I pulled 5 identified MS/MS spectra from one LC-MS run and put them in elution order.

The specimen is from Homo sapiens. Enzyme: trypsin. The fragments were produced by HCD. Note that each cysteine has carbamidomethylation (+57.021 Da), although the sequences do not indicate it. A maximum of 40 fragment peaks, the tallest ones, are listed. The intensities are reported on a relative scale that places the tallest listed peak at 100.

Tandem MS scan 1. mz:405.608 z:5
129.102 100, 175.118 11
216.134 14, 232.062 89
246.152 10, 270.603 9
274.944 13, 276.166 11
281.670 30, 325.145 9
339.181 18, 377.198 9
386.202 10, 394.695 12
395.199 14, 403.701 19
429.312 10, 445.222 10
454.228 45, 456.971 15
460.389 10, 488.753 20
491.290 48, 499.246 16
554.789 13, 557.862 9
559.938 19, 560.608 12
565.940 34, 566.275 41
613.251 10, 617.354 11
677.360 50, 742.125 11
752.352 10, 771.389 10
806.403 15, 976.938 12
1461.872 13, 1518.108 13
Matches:
1. LSKSEDKESLTEDASKTR (0.90)
Protein's organism: Homo sapiens
Peak assignments: y1 175.12 | y4^2+ 246.15 | y2 276.17 | y5^2+ 281.67 | y6^2+ 339.18 | b7-17^2+ 386.20 | y7-18^2+ 394.70 | y7^2+ 403.70 | y8-18^2+ 445.22 | y8^2+ 454.23 | y4 491.29 | y15^3+ 565.94 | y15^3+ iso1 566.28 | y6 677.36 | b7-17 771.39 | y7 806.40

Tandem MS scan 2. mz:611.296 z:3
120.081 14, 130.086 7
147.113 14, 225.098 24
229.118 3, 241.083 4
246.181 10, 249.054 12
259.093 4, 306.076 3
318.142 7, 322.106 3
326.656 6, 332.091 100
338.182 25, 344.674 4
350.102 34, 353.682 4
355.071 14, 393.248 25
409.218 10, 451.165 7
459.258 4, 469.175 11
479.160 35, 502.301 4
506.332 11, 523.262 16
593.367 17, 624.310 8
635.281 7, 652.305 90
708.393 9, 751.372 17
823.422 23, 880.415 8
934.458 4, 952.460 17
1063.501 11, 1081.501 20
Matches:
1. SHIANEVEEN(+0.98)DSIFVK (0.99)
Protein's organism: Homo sapiens
Peak assignments: immonium F 120.08 | y1-17 130.09 | y1 147.11 | b2 225.10 | int EV 229.12 | int EE-18 241.08 | y2 246.18 | int EE 259.09 | b6-17^2+ 318.14 | b6^2+ 326.66 | b3 338.18 | y3 393.25 | b4 409.22 | y4 506.33 | b5 523.26 | y5 593.37 | a6 624.31 | b6-17 635.28 | b6 652.31 | y6 708.39 | b7 751.37 | y7 823.42 | b8 880.42 | y8-18 934.46 | y8 952.46 | y9-18 1063.50 | y9 1081.50

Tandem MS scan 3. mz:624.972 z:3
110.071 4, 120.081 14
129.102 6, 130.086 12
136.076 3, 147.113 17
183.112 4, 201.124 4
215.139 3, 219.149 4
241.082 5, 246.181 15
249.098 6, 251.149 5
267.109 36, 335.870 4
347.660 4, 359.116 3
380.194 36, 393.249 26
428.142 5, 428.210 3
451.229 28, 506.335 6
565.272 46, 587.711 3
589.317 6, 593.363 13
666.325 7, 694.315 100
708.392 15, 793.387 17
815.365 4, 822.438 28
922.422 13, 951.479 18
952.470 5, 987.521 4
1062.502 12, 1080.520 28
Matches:
1. (+42.01)-SHIANEVEENDSIFVK (0.99)
Protein's organism: Homo sapiens
Peak assignments: immonium H 110.07 | immonium F 120.08 | y1-18 129.10 | y1-17 130.09 | y1 147.11 | int SI-18 183.11 | int SI 201.12 | y2 246.18 | b2-18 249.10 | int HI 251.15 | b2 267.11 | b6^2+ 347.66 | b3 380.19 | y3 393.25 | b4 451.23 | y4 506.34 | b5 565.27 | y5 593.36 | a6 666.33 | b6 694.32 | y6 708.39 | b7 793.39 | y7 822.44 | b8 922.42 | y8 951.48 | y9-18 1062.50 | y9 1080.52

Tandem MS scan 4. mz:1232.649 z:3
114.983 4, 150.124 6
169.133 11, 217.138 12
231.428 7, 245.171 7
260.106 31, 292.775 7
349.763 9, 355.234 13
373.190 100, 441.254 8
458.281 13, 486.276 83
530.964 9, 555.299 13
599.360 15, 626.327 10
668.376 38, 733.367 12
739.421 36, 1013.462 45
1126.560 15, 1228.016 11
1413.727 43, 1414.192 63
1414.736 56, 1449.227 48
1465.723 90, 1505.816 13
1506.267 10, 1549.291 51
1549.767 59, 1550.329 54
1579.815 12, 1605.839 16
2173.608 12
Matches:
1. IMQLISIAPENLQHDIITSLPEILGDSQHADVGK (0.90)
Protein's organism: Homo sapiens
Peak assignments: a2 217.14 | int MQ 260.11 | int QLI 355.23 | b3 373.19 | a4 458.28 | b4 486.28 | b5 599.36 | y6 626.33 | b6-18 668.38 | y14^2+ 733.37 | y10 1013.46 | y11 1126.56 | y26^2+ 1413.73 | y27^2+ 1449.23 | y14 1465.72 | y29^2+ 1549.29 | y30^2+ 1605.84

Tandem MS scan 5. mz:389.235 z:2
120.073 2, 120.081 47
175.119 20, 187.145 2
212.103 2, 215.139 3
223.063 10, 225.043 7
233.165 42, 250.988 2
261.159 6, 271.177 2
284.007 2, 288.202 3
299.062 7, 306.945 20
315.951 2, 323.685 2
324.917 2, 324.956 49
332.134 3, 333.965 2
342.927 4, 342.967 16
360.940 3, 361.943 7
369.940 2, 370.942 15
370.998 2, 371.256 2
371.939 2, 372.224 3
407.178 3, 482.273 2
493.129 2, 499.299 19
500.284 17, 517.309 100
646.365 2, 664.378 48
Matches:
1. LFQTLR (0.90)
Protein's organism: Homo sapiens
Peak assignments: immonium F 120.08 | y1 175.12 | int TL-28 187.15 | int TL 215.14 | a2 233.17 | b2 261.16 | y2-17 271.18 | y2 288.20 | y5-18^2+ 323.69 | y3-17 372.22 | y4-18 499.30 | y4-17 500.28 | y4 517.31 | y5-18 646.37 | y5 664.38